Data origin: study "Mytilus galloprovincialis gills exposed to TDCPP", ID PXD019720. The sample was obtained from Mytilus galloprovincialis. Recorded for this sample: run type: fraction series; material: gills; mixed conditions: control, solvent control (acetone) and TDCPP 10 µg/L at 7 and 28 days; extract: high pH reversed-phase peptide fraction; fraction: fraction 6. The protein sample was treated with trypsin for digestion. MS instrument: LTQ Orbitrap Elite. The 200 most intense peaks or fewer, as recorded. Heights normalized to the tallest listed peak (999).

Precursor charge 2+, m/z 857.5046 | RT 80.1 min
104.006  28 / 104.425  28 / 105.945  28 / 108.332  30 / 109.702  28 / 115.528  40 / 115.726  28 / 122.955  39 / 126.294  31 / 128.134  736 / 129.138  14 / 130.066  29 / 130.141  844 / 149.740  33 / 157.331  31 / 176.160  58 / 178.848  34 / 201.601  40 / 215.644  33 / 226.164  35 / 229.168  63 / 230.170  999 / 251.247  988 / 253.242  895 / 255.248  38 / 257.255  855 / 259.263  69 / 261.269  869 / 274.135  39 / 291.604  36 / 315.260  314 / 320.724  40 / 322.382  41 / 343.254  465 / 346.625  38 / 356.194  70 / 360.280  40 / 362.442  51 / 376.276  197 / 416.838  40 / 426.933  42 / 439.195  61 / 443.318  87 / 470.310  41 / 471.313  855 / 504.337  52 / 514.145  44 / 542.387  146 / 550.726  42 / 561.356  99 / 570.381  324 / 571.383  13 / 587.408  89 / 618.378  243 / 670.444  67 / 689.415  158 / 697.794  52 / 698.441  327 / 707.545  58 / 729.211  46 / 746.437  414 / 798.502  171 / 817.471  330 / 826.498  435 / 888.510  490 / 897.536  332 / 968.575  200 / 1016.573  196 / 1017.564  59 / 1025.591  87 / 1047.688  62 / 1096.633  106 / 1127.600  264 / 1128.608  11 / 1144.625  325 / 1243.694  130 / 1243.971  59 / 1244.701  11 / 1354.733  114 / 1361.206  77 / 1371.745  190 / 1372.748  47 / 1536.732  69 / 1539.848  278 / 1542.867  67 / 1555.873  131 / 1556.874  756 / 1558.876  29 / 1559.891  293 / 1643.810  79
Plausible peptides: {"[+229.1629]-IQVQQAAGAGGQK[+229.1629]": "high"}
Formula: C68[13C]8H130N20[15N]2O22; Precursor mass error: +0.4 ppm; Share of listed intensity explained: 58%; Bond coverage: 12 of 12; Source protein: Uncharacterized protein (MGAL_10B064782, A0A8B6HDP9); Residues: 193-205; Taxon: Mytilus galloprovincialis; Measured neutral mass: 1712.995 Da; Residues the ladder does not order: none
Labelled peaks: 128.134 [tag reporter] | 129.138 [tag reporter] | 130.141 [tag reporter] | 230.170 [intact tag] | 315.260 [a1] | 343.254 [b1] | 356.194 [int(QVQ)] | 376.276 [y1] | 443.318 [a2] | 471.313 [b2] | 504.337 [y2] | 542.387 [a3] | 561.356 [y3] | 570.381 [b3] | 571.383 [b3 M+1] | 618.378 [y4] | 670.444 [a4] | 689.415 [y5] | 698.441 [b4] | 746.437 [y6] | 798.502 [a5] | 817.471 [y7] | 826.498 [b5] | 888.510 [y8] | 897.536 [b6] | 968.575 [b7] | 1016.573 [y9] | 1025.591 [b8] | 1096.633 [b9] | 1127.600 [y10-17] | 1128.608 [y10-17 M+1] | 1144.625 [y10] | 1243.694 [y11] | 1244.701 [y11 M+1] | 1354.733 [y12-17] | 1371.745 [y12] | 1372.748 [y12 M+1]